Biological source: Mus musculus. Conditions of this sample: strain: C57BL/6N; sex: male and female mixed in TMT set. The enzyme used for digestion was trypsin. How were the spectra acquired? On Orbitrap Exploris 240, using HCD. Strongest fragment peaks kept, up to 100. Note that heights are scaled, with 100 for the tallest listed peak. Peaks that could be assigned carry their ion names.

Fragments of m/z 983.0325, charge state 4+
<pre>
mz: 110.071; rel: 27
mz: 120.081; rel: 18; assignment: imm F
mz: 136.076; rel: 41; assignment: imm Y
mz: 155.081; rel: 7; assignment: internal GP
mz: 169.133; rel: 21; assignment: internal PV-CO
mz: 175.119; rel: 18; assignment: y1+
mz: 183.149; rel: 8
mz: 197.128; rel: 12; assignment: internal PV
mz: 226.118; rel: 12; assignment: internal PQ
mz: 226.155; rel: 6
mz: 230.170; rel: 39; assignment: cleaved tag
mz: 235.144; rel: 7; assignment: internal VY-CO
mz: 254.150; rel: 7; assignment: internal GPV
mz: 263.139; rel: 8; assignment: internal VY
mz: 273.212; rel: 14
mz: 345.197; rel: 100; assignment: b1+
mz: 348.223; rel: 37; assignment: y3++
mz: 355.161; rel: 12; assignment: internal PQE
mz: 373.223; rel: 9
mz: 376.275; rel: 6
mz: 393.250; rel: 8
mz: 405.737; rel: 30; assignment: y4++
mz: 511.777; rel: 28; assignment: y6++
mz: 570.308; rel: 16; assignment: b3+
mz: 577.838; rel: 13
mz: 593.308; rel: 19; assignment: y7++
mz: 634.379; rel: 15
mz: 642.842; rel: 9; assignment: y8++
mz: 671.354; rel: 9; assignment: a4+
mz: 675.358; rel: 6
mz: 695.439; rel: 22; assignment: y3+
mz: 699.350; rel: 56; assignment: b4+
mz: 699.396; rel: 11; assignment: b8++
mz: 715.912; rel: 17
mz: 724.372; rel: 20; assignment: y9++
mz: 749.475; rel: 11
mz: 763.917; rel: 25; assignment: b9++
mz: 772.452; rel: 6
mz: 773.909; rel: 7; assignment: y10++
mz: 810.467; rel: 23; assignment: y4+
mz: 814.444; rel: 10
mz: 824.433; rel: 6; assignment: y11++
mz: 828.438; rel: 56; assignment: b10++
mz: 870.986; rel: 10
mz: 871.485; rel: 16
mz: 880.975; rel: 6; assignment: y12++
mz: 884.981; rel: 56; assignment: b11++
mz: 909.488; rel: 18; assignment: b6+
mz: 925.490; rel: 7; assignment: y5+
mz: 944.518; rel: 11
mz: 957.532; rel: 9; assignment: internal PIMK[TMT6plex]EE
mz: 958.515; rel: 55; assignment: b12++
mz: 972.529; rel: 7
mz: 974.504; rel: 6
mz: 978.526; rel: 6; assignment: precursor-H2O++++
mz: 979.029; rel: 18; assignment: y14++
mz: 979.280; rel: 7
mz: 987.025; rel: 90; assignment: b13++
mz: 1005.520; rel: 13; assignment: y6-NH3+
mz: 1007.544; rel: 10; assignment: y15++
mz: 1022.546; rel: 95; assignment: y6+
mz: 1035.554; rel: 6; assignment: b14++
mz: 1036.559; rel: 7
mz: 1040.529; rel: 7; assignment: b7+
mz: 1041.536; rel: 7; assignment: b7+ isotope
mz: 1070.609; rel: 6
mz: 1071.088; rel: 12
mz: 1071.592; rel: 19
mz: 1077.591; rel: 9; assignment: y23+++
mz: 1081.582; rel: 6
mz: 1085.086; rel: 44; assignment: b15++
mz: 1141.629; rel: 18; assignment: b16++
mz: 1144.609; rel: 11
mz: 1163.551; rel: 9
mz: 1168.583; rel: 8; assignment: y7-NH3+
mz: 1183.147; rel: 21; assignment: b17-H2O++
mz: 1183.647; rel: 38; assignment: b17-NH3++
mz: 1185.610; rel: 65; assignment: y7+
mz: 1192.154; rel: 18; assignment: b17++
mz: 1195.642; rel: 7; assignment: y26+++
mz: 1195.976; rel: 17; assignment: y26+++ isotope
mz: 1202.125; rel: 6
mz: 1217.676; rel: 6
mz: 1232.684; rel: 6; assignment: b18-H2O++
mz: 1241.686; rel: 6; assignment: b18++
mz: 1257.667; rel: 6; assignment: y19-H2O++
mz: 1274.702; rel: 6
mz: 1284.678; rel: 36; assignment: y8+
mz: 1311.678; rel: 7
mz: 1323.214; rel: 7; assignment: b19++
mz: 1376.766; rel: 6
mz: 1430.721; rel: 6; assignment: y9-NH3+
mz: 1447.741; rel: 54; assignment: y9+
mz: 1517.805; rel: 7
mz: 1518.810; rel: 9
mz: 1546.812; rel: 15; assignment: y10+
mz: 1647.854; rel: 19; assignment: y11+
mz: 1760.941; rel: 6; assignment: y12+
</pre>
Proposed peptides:
* [TMT6plex]-DPQEPIMK[TMT6plex]EEIFGPVLTVYVYPDDK[TMT6plex]YR (prob. 99%)
Modified residues: a TMT 6/10/11-plex tag on the N-terminus, a TMT 6/10/11-plex tag on K8 and a TMT 6/10/11-plex tag on K25
Formula: C174[13C]12H285N36[15N]3O51S
Calculated mass: 3928.0941 Da
Precursor error: +1.7 ppm
Cleavages seen: 23 of 26
Taxon: Mus musculus
Measured neutral mass: 3928.101 Da
Order taken from the database: P2-Q3, P5-I6, K25-Y26